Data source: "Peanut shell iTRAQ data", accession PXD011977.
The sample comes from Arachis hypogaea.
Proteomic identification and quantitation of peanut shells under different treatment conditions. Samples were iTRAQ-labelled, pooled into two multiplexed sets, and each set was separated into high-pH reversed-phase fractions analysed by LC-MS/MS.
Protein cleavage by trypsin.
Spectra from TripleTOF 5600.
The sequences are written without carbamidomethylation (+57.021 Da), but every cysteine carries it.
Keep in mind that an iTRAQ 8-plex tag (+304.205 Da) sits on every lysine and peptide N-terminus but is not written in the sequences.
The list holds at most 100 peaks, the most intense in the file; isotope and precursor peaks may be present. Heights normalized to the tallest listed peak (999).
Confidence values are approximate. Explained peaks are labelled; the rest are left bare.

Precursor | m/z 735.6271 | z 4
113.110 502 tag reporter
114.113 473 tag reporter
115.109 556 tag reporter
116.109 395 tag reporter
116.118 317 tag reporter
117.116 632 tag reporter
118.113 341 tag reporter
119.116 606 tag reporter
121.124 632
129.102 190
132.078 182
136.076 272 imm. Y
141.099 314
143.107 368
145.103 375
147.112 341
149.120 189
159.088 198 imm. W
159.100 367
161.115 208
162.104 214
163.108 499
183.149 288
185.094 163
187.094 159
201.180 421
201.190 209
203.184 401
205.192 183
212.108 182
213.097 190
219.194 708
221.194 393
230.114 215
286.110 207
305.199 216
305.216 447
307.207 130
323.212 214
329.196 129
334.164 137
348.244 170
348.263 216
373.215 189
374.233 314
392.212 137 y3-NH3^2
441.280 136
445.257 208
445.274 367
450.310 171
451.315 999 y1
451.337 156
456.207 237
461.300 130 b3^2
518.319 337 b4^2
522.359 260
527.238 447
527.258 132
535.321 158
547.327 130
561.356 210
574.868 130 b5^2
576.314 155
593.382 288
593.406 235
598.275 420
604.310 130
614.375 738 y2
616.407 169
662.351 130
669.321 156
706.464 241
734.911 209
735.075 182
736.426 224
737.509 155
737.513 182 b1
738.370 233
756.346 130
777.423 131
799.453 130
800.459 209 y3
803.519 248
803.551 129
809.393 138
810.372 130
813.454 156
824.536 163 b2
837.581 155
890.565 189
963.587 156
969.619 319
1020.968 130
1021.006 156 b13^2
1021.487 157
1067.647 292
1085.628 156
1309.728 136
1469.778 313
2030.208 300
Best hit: KSPNLCDSDNADDVWYK
ID confidence: 0.90
Modifications: only the fixed ones; Chemical formula: C107[13C]21H199N32[15N]3O41S; Calculated mass: 2938.4899 Da; Intensity explained: 28%; Cleavages seen: 9 of 16; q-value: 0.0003; From protein: Methyltransferase (Ahy_A01g003122, A0A445ESM8); Location: 385-401; Taxon: Arachis hypogaea; Observed mass: 2938.479 Da; Stretches of unproven order: C6-D13